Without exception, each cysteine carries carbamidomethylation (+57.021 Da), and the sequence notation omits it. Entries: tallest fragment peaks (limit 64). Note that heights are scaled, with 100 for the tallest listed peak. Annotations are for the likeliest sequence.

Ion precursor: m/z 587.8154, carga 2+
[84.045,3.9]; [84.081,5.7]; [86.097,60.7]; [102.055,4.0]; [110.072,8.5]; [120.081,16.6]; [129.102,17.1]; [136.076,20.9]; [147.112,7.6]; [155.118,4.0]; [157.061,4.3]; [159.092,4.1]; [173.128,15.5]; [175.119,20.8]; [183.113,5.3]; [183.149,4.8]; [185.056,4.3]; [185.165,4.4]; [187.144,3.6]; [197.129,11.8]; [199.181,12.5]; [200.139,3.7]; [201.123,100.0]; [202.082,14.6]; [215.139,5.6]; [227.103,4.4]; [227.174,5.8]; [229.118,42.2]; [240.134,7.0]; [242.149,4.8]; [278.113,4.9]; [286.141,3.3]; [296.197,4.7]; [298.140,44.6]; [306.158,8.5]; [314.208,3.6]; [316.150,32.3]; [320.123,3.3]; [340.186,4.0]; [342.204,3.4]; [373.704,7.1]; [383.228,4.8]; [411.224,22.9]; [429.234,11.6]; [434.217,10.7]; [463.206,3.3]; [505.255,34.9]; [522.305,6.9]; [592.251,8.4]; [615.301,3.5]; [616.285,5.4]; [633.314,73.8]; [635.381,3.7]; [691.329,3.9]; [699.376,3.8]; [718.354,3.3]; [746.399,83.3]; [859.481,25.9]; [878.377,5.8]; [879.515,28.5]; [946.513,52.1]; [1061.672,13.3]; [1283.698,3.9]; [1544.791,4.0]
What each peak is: 175.119 = y1 +R, 306.158 = y2 +M, 434.217 = y3 +Q, 505.255 = y4 +A, 633.314 = y5 +Q, 746.399 = y6 +L, 373.704 = y6++, 859.481 = y7 +L, 946.513 = y8 +S, 229.118 = b2 +DL, 316.150 = b3 +S, 429.234 = b4 +L, 616.285 = y5-NH3, 298.140 = b3-H2O, 411.224 = b4-H2O, 201.123 = a2, 199.181 = int. LL-CO, 227.174 = int. LL, 242.149 = int. LQ, 296.197 = int. LSL-H2O, 314.208 = int. LSL, 84.045 = imm. Q-NH3, 86.097 = imm. L/I
Possible identities:
* DLSLLQAQMR - 0.99
Modifications: none | Share of listed intensity explained: 70% | Cleavages seen: 8 of 9 | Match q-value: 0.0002 | Observed mass: 1173.616 Da | Residues whose order the peaks leave open: D1-L2

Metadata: Taxonomy: Arabidopsis thaliana. Sample conditions: strain: Col-0; material: root; treatment: biotin 150 µM, 1 h; extract: streptavidin pull-down of biotinylated proteins. The peptides come from proteins digested with trypsin. Data were collected on Q Exactive HF. The software merged each recognised isotope cluster into one peak at charge 1.